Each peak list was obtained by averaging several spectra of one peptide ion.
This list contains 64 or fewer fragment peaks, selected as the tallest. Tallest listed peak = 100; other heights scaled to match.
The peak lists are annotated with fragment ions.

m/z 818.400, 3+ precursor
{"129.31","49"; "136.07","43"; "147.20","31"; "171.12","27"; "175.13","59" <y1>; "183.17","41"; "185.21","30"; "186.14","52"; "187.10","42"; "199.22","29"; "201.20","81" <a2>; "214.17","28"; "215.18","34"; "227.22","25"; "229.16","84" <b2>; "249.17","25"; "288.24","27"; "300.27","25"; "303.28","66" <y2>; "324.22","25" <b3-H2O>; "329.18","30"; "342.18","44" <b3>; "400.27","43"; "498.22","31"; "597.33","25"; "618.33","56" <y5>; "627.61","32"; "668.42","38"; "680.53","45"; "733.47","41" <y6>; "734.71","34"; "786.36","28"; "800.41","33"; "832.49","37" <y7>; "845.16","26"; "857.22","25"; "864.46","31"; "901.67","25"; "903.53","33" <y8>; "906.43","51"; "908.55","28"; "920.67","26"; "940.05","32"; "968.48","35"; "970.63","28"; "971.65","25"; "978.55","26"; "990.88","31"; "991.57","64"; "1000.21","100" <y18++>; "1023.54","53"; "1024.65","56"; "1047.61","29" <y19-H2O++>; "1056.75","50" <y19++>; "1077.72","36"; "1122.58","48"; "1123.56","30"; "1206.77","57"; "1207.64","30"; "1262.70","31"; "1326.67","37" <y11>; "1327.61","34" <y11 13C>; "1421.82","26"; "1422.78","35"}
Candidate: EVILGTESGQIFEM(ox)AVDEADKR
Confidence: 0.99
Monoisotopic mass: 2452.1792 Da; Matched intensity: 31%

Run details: Derived from Zea mays. Fragmentation technique: HCD. Fragment m/z values are accurate only to about 0.5.